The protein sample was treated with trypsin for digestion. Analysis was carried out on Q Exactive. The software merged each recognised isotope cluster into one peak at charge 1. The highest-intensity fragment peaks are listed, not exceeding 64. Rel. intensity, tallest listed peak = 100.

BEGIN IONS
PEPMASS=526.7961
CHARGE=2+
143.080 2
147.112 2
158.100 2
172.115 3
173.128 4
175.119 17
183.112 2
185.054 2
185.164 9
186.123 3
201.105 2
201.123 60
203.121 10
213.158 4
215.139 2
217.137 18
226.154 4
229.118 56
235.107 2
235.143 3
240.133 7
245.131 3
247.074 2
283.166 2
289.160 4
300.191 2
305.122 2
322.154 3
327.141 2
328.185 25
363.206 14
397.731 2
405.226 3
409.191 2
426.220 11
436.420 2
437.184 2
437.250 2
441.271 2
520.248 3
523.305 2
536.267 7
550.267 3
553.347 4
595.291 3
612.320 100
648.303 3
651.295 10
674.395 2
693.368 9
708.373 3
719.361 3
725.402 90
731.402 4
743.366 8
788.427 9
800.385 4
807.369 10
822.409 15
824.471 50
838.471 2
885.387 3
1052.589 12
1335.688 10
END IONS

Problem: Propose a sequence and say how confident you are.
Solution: DLVLSVHNR
Confidence: near certain, 99%
Lower-ranked matches: none

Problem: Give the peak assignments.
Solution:
y1 175.119
y2 289.160
y3 426.220
y5 612.320
y6 725.402
y6^2 363.206
y7 824.471
b2 229.118
b3 328.185
b4 441.271
y3-NH3 409.191
y5-NH3 595.291
y6-NH3 708.373
a2 201.123
a3 300.191
prec 1052.589
int LV-CO 185.164
int LV 213.158
int LSVH 437.250